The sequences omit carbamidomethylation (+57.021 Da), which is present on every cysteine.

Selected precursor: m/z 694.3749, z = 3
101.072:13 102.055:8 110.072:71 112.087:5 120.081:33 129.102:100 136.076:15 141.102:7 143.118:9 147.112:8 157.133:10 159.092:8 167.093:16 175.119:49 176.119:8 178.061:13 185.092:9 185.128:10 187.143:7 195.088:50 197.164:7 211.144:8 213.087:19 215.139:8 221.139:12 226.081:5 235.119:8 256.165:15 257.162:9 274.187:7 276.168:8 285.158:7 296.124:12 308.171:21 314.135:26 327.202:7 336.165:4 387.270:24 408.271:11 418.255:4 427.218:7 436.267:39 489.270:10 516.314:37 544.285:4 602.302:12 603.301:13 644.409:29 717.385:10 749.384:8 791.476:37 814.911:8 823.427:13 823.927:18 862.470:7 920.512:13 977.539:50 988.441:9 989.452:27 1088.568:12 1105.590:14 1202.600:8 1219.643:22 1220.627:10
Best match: KLGHPDTLNQGEFKELVR (prob. 0.99)
Modified residues: none | Precursor error: -1.8 ppm | Intensity explained: 71% | Protein's organism: Homo sapiens | Measured neutral mass: 2080.103 Da | Residues whose order the peaks leave open: K1-H4, P5-D6
Annotated peaks:
Q immonium: 101.072
E immonium: 102.055
H immonium: 110.072
R-NH3 immonium: 112.087
F immonium: 120.081
b3-H2O(2+): 141.102
int(GH-CO): 167.093
y1: 175.119
int(PD-CO): 185.092
int(TL-CO): 187.143
int(GH): 195.088
int(PD): 213.087
int(TL): 215.139
int(HP): 235.119
y2-NH3: 257.162
y2: 274.187
int(FK): 276.168
int(PDT-H2O): 296.124
int(LGH): 308.171
int(PDT): 314.135
y3: 387.270
a4: 408.271
b4-H2O: 418.255
int(PDTL): 427.218
b4: 436.267
y8(2+): 489.270
y4: 516.314
b10-NH3(2+): 544.285
y5: 644.409
y12(2+): 717.385
b7: 749.384
y6: 791.476
y14-NH3(2+): 814.911
y14(2+): 823.427
y14(2+) isotope: 823.927
b8: 862.470
y7: 920.512
y8: 977.539
y9-NH3: 1088.568
y9: 1105.590
y10-NH3: 1202.600
y10: 1219.643

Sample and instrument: The sample was taken from Homo sapiens. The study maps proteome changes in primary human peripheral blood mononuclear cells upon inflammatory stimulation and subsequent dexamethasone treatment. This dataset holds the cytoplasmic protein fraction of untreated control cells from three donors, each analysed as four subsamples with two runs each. Sample conditions: material: peripheral blood mononuclear cells; treatment: untreated control; extract: cytoplasmic proteins; method: LC-MS/MS, Q Exactive. Fragmented using HCD.